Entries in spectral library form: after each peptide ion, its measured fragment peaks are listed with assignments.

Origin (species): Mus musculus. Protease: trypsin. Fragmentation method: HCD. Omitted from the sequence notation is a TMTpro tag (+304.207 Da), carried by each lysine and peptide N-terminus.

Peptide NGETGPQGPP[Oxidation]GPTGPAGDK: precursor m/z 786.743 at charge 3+
115.087  16
116.071  5
155.081  25 "GP internal"
173.092  14
211.108  5 "PP[Oxidation] internal"
226.119  22 "PQ internal"
233.180  12
238.119  6
245.096  10
268.129  22 "GPP[Oxidation] internal"
283.140  12 "GPQ internal"
305.215  7 "tag ion"
325.151  8 "GPP[Oxidation]G internal"
344.683  6
351.167  6
373.194  11
396.233  11 "y5++"
419.257  16 "b1"
424.744  9 "y6++"
448.220  7
451.320  38 "y1"
466.230  6 "PP[Oxidation]GPT internal"
476.279  8 "b2"
485.749  6
505.239  7
514.260  8
523.267  26
523.794  15 "y8++"
566.347  15 "y2"
577.326  7 "a3"
605.321  45 "b3"
608.828  24 "y10++"
623.369  49 "y3"
648.850  5
657.355  100 "y11++"
685.865  18 "y12++"
688.358  10 "b4-H2O"
694.405  16 "y4"
706.369  38 "b4"
745.380  23 "b5-H2O"
763.390  77 "b5"
791.458  53 "y5"
848.479  42 "y6"
860.443  5 "b6"
863.389  5
877.470  10
949.528  8 "y7"
960.508  20 "a7"
970.491  7 "y18++"
971.482  5 "b7-NH3"
988.502  64 "b7"
1001.534  8
1017.528  7 "a8"
1027.512  8 "b8-H2O"
1028.497  8 "b8-NH3"
1045.523  76 "b8"
1046.589  15 "y8"
1055.514  5
1103.602  16 "y9"
1152.566  15
1198.640  5 "y10-H2O"
1216.650  42 "y10"
1312.647  6 "b11"
1313.709  8 "y11"
Probability: 90%

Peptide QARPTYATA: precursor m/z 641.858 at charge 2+
124.509  2
124.620  5
124.731  3
136.076  9 "immonium Y"
171.113  1
173.092  3 "y2-H2O"
181.097  2
191.103  6 "y2"
199.108  2
211.119  1
233.179  2
330.710  4
362.171  1
370.723  2 "b4-NH3++"
407.250  3
421.247  3 "b5-NH3++"
429.761  1 "b5++"
433.208  2
433.275  3 "b1"
493.773  3
497.295  4
498.278  1
499.275  3
500.272  2
504.313  1 "b2"
511.293  2 "b6++"
532.813  5
546.811  5 "b7++"
575.316  1
583.337  3
597.334  5 "b8++"
606.340  16
618.391  1
619.845  6
623.302  3 "y6"
632.852  4 "parent-H2O++"
633.346  1 "parent-NH3++"
660.412  2 "b3"
762.379  1 "y7-NH3"
779.402  1 "y7"
823.477  2
841.486  6 "b5-NH3"
850.441  3 "y8"
978.498  2
1004.542  2 "b6-NH3"
1032.518  2
1049.537  4
1050.534  10
1064.617  2 "a7"
1075.589  2 "b7-NH3"
1076.545  3
1077.543  5
1092.619  1 "b7"
1102.565  1
1103.554  5
1104.547  10
1120.574  44
1121.572  100
1125.583  7
1126.583  11
1128.565  2
1148.570  4
1149.567  7
1154.578  1
Probability: 99%

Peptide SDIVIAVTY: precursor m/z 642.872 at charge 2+
136.076  5 "immonium Y"
136.508  3
142.154  2
182.081  10 "y1"
183.114  3 "VT-H2O internal"
185.129  5 "IA internal"
201.123  6 "VT internal"
218.671  2
265.118  3 "y2-H2O"
283.129  15 "y2"
325.656  2
358.173  2
360.218  10
370.172  2
394.032  2
415.599  2
416.759  8
424.914  2
451.321  3
481.789  3
507.275  16 "b2"
620.357  42 "b3"
633.593  3
691.431  7 "a4"
719.426  100 "b4"
832.449  4
832.510  23 "b5"
881.131  3
903.547  29 "b6"
1029.192  3
1117.976  3
1198.930  2
Probability: 99%